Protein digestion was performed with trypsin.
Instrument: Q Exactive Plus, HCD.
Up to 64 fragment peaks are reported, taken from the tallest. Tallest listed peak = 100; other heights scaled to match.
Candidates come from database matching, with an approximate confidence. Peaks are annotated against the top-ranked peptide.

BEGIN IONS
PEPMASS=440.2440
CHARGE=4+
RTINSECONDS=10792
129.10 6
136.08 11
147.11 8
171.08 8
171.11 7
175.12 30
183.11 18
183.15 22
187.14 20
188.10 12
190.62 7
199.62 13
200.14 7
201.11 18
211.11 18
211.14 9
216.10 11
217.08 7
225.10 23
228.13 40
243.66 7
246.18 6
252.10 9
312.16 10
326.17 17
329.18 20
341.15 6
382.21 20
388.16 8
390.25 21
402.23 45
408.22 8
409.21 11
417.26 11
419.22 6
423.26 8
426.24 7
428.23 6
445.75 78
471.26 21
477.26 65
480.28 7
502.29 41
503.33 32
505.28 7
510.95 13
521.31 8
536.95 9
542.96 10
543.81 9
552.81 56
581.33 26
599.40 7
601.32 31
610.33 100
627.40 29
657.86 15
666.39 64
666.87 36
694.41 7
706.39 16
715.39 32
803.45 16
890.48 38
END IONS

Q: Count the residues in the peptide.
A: It has 15 residues.

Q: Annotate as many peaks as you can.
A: 136.08 immonium Y, 175.12 y_1, 183.15 int(PL-CO), 188.10 int(NT-CO), 200.14 a_2, 211.11 b_2-NH3, 211.14 int(PL), 216.10 int(NT), 217.08 int(DT), 225.10 int(SH), 228.13 b_2, 312.16 b_3-NH3, 326.17 int(PLD), 329.18 b_3, 388.16 int(SHY), 390.25 y_3, 402.23 y_6^2, 408.22 b_4-H2O, 409.21 b_4-NH3, 426.24 b_4, 445.75 y_7^2, 477.26 y_12^3, 502.29 y_8^2, 503.33 y_4, 510.95 y_13^3, 521.31 b_5-H2O, 543.81 y_9-H2O^2, 552.81 y_9^2, 601.32 y_10-H2O^2, 610.33 y_10^2, 657.86 y_11-H2O^2, 666.39 y_5, 666.87 y_11^2, 706.39 y_12-H2O^2, 715.39 y_12^2, 803.45 y_6, 890.48 y_7

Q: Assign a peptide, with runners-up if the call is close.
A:
1. LNTPLDTLSHYLSKR 0.99
Probable co-eluting peptide: FRLPLITAYVK, 3+, precursor 440.94. Ions: 147.11 y_1, 246.18 y_2, 417.26 b_3, 480.28 y_4, 581.33 y_5, 627.40 b_5, 694.41 y_6